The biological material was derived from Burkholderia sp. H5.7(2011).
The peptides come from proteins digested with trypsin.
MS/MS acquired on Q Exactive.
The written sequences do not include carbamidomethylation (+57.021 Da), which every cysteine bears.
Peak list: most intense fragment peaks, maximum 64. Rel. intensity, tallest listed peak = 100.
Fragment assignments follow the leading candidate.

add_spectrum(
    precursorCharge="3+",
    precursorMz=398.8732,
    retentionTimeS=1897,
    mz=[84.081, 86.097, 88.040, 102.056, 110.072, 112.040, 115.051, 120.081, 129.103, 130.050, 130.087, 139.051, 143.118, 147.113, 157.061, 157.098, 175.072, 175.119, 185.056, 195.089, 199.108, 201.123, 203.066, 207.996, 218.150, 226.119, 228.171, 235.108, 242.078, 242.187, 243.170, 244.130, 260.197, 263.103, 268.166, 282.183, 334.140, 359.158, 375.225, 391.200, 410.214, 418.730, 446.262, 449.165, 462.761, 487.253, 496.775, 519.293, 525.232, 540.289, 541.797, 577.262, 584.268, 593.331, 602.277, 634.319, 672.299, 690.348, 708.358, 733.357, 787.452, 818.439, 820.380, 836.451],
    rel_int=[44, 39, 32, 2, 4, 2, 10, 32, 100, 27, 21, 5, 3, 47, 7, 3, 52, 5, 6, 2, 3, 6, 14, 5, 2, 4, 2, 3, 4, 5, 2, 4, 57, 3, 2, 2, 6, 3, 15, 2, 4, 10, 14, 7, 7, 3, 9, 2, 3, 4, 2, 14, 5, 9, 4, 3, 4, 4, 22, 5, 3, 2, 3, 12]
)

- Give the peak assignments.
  {"147.113": "y1", "260.197": "y2", "375.225": "y3", "446.262": "y4", "593.331": "y5", "708.358": "y6", "836.451": "y7", "418.730": "y7²⁺", "496.775": "y9²⁺", "540.289": "y10²⁺", "203.066": "b2", "359.158": "b4", "487.253": "b5", "244.130": "b5²⁺", "602.277": "b6", "820.380": "b8", "129.103": "y1-H2O", "130.087": "y1-NH3", "242.187": "y2-H2O", "243.170": "y2-NH3", "690.348": "y6-H2O", "818.439": "y7-H2O", "410.214": "y7-NH3²⁺", "185.056": "b2-H2O", "242.078": "b3-H2O", "584.268": "b6-H2O", "88.040": "a1", "175.072": "a2", "157.098": "int. GV", "228.171": "int. VK", "235.108": "int. DF-CO", "263.103": "int. DF", "334.140": "int. DFA", "391.200": "int. KDF", "449.165": "int. DFAD", "84.081": "imm K-NH3", "86.097": "imm L/I", "120.081": "imm F"}

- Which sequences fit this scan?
  * DSGVKDFADLK (confidence 99%)

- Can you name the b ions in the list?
  b2, b4, b5, b6 and b8.

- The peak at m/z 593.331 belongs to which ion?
  m/z: 593.331 | Ion: y5 | Description: the last 5 residues (FADLK), charge 1+

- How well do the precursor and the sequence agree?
  With a calculated m/z of 398.8715, the error comes to +4.1 ppm.